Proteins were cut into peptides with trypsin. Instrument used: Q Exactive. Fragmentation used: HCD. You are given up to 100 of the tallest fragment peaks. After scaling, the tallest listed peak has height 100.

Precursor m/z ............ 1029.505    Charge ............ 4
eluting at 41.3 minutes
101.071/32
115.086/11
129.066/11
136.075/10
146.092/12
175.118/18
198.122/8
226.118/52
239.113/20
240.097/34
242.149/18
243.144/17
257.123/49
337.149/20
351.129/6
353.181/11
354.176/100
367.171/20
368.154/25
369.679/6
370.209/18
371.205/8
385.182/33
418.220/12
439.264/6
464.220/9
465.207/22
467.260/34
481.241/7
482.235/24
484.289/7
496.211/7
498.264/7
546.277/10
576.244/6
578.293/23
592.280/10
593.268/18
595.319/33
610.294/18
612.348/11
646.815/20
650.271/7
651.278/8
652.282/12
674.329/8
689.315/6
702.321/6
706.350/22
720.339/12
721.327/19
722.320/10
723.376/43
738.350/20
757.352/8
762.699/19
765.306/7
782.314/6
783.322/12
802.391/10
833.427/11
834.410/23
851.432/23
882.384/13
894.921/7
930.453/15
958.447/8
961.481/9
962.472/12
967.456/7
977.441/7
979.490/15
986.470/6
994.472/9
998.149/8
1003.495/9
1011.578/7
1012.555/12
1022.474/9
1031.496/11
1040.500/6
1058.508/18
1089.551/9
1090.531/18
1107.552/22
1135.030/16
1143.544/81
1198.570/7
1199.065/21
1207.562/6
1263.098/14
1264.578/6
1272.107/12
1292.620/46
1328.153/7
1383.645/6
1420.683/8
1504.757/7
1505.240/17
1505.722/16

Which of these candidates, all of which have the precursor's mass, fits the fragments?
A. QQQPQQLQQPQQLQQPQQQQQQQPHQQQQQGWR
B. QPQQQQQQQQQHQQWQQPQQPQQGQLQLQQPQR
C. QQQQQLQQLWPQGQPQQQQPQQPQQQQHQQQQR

Option A: QQQPQQLQQPQQLQQPQQQQQQQPHQQQQQGWR. Ion types: b and y; matched: 23 for A, 7 for B and 5 for C.

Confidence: 0.99
Peak assignments: 101.071 a1, 175.118 y1, 198.122 int QP-CO, 226.118 int QP, 239.113 b2-H2O, 240.097 b2-NH3, 242.149 int QL, 257.123 b2, 354.176 int QQP, 367.171 b3-H2O, 368.154 b3-NH3, 370.209 int QQL, 385.182 b3, 418.220 y3, 464.220 b4-H2O, 465.207 b4-NH3, 467.260 int PQQL, 482.235 b4, 498.264 int QQLQ, 546.277 y4, 592.280 b5-H2O, 593.268 b5-NH3, 595.319 int PQQLQ, 610.294 b5, 646.815 y10^2+, 674.329 y5, 702.321 y11-NH3^2+, 720.339 b6-H2O, 721.327 b6-NH3, 723.376 int PQQLQQ, 738.350 b6, 762.699 y18^3+, 802.391 y6, 833.427 b7-H2O, 834.410 b7-NH3, 851.432 b7, 930.453 y7, 958.447 y15-NH3^2+, 961.481 b8-H2O, 962.472 b8-NH3, 979.490 b8, 1003.495 y24^3+, 1022.474 y16-NH3^2+, 1058.508 y8, 1089.551 b9-H2O, 1090.531 b9-NH3, 1107.552 b9, 1135.030 y18-NH3^2+, 1143.544 y18^2+, 1199.065 y19-NH3^2+, 1207.562 y19^2+, 1263.098 y20-NH3^2+, 1292.620 y10, 1328.153 y21^2+, 1383.645 y22-NH3^2+, 1420.683 y11